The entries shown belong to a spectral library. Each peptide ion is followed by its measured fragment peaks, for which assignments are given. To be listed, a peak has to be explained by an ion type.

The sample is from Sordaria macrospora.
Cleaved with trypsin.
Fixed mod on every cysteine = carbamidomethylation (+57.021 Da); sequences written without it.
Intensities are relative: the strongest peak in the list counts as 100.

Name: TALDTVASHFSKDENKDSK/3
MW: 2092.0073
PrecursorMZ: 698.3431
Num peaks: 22
147.113 7 y1
173.092 100 b2
234.144 38 y2
286.176 10 b3
330.166 7 internal LDT
349.171 18 y3
401.202 8 b4
591.305 7 y5
711.335 10 y12++
720.356 12 y6
738.347 7 y13-NH3++
746.855 21 y13++
796.390 11 y14++
835.376 20 y7
838.398 10 y15-NH3++
846.916 23 y15++
895.921 30 y16-NH3++
904.423 37 y16++
952.465 24 y17-NH3++
960.964 10 y17++
1050.499 27 y9
1197.583 16 y10
Assignment confidence: 99%

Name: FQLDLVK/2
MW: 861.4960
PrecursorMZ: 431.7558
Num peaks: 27
72.081 6 imm(V)
84.081 4 imm(K-NH3)
86.097 22 imm(L/I)
88.040 3 imm(D)
120.081 100 imm(F)
129.103 11 y1-H2O
130.086 7 y1-NH3
147.113 16 y1
201.123 64 internal LD-CO
229.118 10 internal LD
246.181 10 y2
248.139 1 a2
259.108 7 b2-NH3
276.134 15 b2
328.187 2 internal DLV
342.202 12 internal LDL
349.216 3 y6-H2O++
357.177 2 internal QLD
359.265 7 y3
423.240 2 parent-NH3++
441.270 2 internal LDLV
470.257 2 internal QLDL
474.293 5 y4
504.246 2 b4
587.379 27 y5
698.409 11 y6-NH3
715.435 5 y6
Assignment confidence: 99%

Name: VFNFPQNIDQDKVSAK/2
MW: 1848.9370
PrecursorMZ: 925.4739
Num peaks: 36
130.086 2 y1-NH3
147.112 5 y1
218.150 4 y2
226.118 7 internal PQ
234.123 15 internal FN-CO
247.143 21 b2
262.118 14 internal FN
305.181 15 y3
340.161 6 internal PQN
361.186 53 b3
404.251 7 y4
409.185 3 internal FNF
453.245 5 internal PQNI
480.259 12 a4
508.256 10 b4
532.347 9 y5
568.271 7 internal PQNID
614.810 2 y11-NH3++
647.372 4 y6
671.852 35 y12++
715.340 2 b12-NH3++
745.383 12 y13++
758.403 3 y7-NH3
775.430 11 y7
802.405 5 y14++
875.942 3 y15++
890.456 19 y8
1003.540 8 y9
1117.583 19 y10
1228.617 6 y11-NH3
1245.648 6 y11
1324.677 12 y12-H2O
1342.697 100 y12
1489.760 7 y13
1545.770 3 b13
1603.792 5 y14
Assignment confidence: 99%

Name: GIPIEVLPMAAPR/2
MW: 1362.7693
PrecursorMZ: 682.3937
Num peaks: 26
143.118 6 a2
171.112 1 b2
183.149 42 internal IP-CO
211.144 23 internal IP
243.134 2 internal IE
255.145 1 y2-NH3
268.166 3 b3
272.171 3 y2
340.186 32 internal PIE
342.201 3 internal IEV
371.172 1 internal PMAA
414.244 1 y4
439.255 28 internal PIEV
453.267 2 internal IPIE
510.289 1 b5
552.341 9 internal PIEVL
581.365 1 a6
597.343 5 y11++
609.359 4 b6
642.339 100 y6
755.422 40 y7
854.492 34 y8
965.516 4 y9-H2O
983.533 78 y9
1096.616 13 y10
1193.663 10 y11
Assignment confidence: 99%

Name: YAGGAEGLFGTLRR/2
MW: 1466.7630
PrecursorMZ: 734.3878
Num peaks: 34
112.087 20 imm(R-NH3)
120.081 7 imm(F)
136.075 100 imm(Y)
175.119 94 y1
186.087 19 internal AGG
207.113 68 a2
235.106 40 b2
257.124 7 internal AGGA
292.129 11 b3
349.152 8 b4
392.193 15 a5
420.185 7 b5
427.280 6 y3-NH3
460.278 61 y8++
549.226 10 b6
585.348 41 y5-NH3
602.375 9 y5
617.341 46 y12++
652.857 23 y13++
719.336 6 b8
732.414 70 y6-NH3
749.441 22 y6
845.508 8 y7-NH3
866.419 6 b9
902.521 60 y8-NH3
919.546 40 y8
1031.561 55 y9-NH3
1102.606 9 y10-NH3
1159.619 6 y11-NH3
1176.642 31 y11
1216.645 52 y12-NH3
1233.670 20 y12
1287.684 9 y13-NH3
1293.664 66 b13
Assignment confidence: 99%

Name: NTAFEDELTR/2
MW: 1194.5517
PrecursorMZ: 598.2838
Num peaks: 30
84.045 1 imm(E-H2O)
87.056 5 a1
88.040 5 imm(D)
120.081 16 imm(F)
145.097 3 internal TA-CO
173.092 4 internal TA
175.119 11 y1
188.103 38 a2
191.118 5 internal AF-CO
198.087 11 b2-H2O
199.071 7 b2-NH3
216.097 72 b2
219.112 2 internal AF
249.123 2 internal FE-CO
259.140 5 a3
269.125 16 b3-H2O
270.108 7 b3-NH3
276.167 6 y2
277.118 4 internal FE
287.135 14 b3
372.225 2 y3-NH3
389.250 9 y3
392.145 2 internal FED
455.219 2 y7++
518.292 23 y4
633.320 35 y5
744.349 7 y6-H2O
762.368 57 y6
909.432 100 y7
980.464 79 y8
Assignment confidence: 99%